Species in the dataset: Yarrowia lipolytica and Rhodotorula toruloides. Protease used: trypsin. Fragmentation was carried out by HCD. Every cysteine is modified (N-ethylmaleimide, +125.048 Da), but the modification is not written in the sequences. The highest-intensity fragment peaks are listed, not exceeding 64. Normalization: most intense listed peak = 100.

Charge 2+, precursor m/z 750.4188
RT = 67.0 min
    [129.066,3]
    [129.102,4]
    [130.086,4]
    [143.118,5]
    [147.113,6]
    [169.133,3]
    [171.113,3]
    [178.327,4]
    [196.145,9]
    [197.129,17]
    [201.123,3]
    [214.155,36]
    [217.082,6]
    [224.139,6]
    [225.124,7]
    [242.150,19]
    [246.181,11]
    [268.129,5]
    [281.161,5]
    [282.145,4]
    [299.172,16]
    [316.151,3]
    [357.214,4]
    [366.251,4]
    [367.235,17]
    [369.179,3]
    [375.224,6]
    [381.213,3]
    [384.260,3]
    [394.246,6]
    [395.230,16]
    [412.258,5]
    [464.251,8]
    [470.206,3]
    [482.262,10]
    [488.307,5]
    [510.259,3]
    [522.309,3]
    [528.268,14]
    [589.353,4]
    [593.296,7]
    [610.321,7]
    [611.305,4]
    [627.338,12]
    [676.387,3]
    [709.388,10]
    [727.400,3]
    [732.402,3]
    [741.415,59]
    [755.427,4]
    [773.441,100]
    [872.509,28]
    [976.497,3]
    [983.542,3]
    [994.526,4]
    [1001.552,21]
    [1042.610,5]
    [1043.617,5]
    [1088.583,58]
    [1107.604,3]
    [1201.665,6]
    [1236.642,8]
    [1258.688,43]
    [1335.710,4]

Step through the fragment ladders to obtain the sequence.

The precursor m/z of 750.4188 at charge 2+ translates to a neutral mass of 1498.823 Da.

y series, C-terminal residue first, counted from water plus a proton (19.018):
y1 147.113: +128.095 = K
y2 246.181: +99.068 = V
y3 375.224: +129.043 = E
y4 488.307: +113.083 = L/I
y5 589.353: +101.046 = T
y6 676.387: +87.034 = S
y7 773.441: +97.054 = P
y8 872.509: +99.068 = V
y9 1001.552: +129.043 = E
y10 1088.583: +87.031 = S
y11 1201.665: +113.082 = L/I
y12 1258.688: +57.023 = G
Mass difference, last y ion to MH+: 241.14 = a gap that may be L/I + Q (this step gives no order)

b ladder, read from the N-terminal end, beginning with a proton (1.007):
b2 242.150: +241.143 = a gap that may be L/I + Q (this step gives no order)
b3 299.172: +57.022 = G
b4 412.258: +113.086 = L/I
b? 727.400: +315.142 = unidentified residues

Putting the steps together: {241.143}GLSEVPSTLEVK. This is not a full sequence. L is written for L/I.

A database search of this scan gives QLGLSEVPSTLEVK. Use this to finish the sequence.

QL accounts for the 241.143 gap (calc. 241.143).
Its calculated mass is 1498.824 Da, and the precursor gives 1498.823.

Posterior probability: 0.99
Assignments: y1-H2O (129.102), y1-NH3 (130.086), internal LG-CO (143.118), y1 (147.113), internal VP-CO (169.133), internal LG (171.113), internal VP (197.129), internal LS (201.123), a2 (214.155), internal SE (217.082), b2-H2O (224.139), b2-NH3 (225.124), b2 (242.150), y2 (246.181), b3-H2O (281.161), b3-NH3 (282.145), b3 (299.172), internal SEV (316.151), y3-H2O (357.214), y3 (375.224), a4 (384.260), b4-H2O (394.246), b4-NH3 (395.230), b4 (412.258), b5-NH3 (482.262), y4 (488.307), internal PSTLE (528.268), y5 (589.353), b6-H2O (610.321), b6-NH3 (611.305), internal PSTLEV (627.338), y6 (676.387), b7-H2O (709.388), b7 (727.400), precursor-H2O^2+ (741.415), y7-H2O (755.427), y7 (773.441), y8 (872.509), y9-H2O (983.542), b10-H2O (994.526), y9 (1001.552), y10 (1088.583), b11-H2O (1107.604), y11 (1201.665), b12-H2O (1236.642), y12 (1258.688), b13-H2O (1335.710)